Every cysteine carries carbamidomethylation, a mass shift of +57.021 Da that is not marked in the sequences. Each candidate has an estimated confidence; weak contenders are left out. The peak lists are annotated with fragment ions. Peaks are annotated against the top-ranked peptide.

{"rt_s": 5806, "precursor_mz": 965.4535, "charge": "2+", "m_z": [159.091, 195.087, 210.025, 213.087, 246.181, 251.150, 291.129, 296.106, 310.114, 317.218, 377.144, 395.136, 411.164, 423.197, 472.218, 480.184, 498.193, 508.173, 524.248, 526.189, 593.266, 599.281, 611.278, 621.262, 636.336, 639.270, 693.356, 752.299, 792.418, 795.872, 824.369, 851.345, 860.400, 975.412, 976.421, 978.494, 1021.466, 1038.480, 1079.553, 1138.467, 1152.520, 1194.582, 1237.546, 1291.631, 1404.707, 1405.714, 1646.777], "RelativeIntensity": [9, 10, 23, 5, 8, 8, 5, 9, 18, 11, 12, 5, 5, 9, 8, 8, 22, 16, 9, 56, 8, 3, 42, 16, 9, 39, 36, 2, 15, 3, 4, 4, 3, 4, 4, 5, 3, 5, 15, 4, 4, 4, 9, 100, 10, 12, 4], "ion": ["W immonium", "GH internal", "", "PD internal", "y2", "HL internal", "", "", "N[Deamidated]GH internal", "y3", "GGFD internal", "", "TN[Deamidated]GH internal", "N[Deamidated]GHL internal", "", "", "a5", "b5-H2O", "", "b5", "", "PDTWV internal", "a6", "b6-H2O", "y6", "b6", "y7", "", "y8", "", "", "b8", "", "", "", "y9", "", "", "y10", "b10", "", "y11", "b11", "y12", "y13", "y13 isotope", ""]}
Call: DTN[Deamidated]GHLPDTWVGGFDAVK - good, 90%
Modified residues: deamidation on N3
Calculated mass: 1928.8905 Da
Precursor error: +1.0 ppm
Intensity explained: 82%
Cleavages seen: 10 of 17
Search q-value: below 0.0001
Neutral mass: 1928.892 Da
Order taken from the database: D1-H5, G13-D15, V17-K18

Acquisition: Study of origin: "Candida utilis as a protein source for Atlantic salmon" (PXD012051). Taxonomy: Salmo salar. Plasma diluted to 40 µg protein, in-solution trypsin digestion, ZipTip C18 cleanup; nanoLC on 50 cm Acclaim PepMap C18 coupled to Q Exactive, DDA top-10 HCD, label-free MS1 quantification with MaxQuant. Sample conditions: material: blood plasma. Protease used: trypsin. Acquisition was done on Q Exactive.